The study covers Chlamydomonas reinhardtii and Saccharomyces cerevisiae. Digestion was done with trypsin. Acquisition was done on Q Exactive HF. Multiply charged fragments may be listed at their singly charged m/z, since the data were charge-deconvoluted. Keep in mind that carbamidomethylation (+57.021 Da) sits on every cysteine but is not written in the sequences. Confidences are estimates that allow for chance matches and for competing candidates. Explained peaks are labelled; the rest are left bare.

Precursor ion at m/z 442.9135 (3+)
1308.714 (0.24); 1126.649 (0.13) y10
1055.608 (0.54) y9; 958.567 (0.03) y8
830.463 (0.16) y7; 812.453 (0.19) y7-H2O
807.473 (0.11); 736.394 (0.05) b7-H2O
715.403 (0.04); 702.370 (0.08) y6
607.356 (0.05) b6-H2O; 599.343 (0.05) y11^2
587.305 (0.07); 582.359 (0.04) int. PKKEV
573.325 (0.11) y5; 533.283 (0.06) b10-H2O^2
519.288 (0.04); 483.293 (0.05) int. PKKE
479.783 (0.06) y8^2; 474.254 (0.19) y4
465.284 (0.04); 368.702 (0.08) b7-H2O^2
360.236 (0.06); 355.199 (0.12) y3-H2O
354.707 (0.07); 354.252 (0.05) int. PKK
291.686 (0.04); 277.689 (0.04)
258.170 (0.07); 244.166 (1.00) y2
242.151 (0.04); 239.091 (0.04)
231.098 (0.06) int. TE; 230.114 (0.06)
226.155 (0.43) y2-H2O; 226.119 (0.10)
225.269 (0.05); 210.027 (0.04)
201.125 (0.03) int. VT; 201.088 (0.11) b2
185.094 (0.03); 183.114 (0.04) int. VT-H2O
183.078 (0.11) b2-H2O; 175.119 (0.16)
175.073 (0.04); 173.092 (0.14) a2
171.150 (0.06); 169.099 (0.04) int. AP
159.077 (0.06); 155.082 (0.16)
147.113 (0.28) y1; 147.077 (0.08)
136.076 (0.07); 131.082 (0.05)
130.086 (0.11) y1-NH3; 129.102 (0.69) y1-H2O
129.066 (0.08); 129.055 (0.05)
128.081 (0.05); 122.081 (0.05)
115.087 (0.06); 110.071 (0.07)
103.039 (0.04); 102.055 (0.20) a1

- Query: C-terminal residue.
  K, lysine.

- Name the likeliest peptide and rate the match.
  EAAPKKEVTEPK [0.99]